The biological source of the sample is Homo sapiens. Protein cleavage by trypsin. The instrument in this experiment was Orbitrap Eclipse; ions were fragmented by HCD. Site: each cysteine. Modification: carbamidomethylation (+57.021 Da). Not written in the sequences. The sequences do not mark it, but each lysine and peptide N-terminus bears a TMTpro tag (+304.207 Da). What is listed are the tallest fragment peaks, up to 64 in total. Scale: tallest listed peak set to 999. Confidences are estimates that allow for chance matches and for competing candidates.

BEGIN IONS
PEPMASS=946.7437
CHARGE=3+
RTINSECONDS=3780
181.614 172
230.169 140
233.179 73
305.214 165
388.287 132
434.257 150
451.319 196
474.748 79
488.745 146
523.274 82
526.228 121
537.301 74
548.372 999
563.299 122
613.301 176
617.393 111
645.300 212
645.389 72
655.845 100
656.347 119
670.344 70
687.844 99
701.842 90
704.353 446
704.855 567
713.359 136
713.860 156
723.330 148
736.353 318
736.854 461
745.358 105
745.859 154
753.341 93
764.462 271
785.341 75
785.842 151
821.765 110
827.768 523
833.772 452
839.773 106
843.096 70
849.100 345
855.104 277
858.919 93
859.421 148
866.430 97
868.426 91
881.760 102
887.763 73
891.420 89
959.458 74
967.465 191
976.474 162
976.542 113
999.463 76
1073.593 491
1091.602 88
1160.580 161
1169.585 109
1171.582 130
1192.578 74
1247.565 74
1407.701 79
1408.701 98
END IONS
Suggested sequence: EECPRPM(+15.99)S(+79.97)IS(+79.97)PPDFS(+79.97)PK
Chance of being right: 0.98
Elemental formula: C101[13C]14H185N24[15N]4O44P3S2; Calculated mass: 2837.2105 Da; Error: -0.4 ppm; Explained intensity: 32%; Bond coverage: 6 of 16; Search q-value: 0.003; Organism: Homo sapiens; Neutral mass: 2837.209 Da; Residues whose order the peaks leave open: P4-R5, P6-S15
Fragment annotation: tag ion at 305.21; b(1) at 434.26; y(1) at 451.32; b(5)^2 at 488.75; y(7)-98^2 at 537.30; y(2) at 548.37; b(2) at 563.30; y(3)-98 at 617.39; b(8)-98^2 at 645.30; b(9)-98^2 at 701.84; b(3) at 723.33; y(4)-98 at 764.46; b(10)-98^2 at 785.34; b(5)-17 at 959.46; b(5) at 976.47; y(6)-98 at 976.54; y(7)-98 at 1073.59